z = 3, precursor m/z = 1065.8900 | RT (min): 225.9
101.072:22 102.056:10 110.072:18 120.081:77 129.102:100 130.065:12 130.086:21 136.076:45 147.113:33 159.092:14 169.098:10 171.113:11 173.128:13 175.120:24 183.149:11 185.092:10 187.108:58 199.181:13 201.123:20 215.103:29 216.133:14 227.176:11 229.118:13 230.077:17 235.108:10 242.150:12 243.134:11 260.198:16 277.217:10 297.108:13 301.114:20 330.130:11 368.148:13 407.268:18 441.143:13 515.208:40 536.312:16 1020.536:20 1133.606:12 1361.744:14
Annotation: 147.113 y1; 260.198 y2; 407.268 y3; 536.312 y4; 1020.536 y8; 1133.606 y9; 1361.744 y11; 215.103 b2; 330.130 b3; 515.208 b5; 129.102 y1-18; 130.086 y1-17; 187.108 a2; 199.181 LL-28 internal; 201.123 VE-28 internal; 216.133 SK internal; 227.176 LL internal; 229.118 VE internal; 230.077 DN internal; 235.108 AY internal; 243.134 EL internal; 301.114 DNA internal; 101.072 immonium Q; 102.056 immonium E; 120.081 immonium F; 136.076 immonium Y
Ranked matches:
- DVDNAYMIKVELQ(+0.98)SKVDLLNQEIEFLK (0.50)
- DVDNAYMIKVELQSKVDLLNQEIEFLK selected as M+1 (0.35)
Source protein: Keratin, type II cytoskeletal 2 epidermal (KRT2, P35908)
Position in protein: 288-314
Neutral mass: 3194.648 Da

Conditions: The sample was prepared from Homo sapiens. Recorded for this sample: material: peripheral blood mononuclear cells; treatment: inflammatory stimulation; extract: nuclear proteins; method: Q Exactive LC-MS/MS. Peptides were produced with trypsin as the protease. Fragment ions were generated by HCD.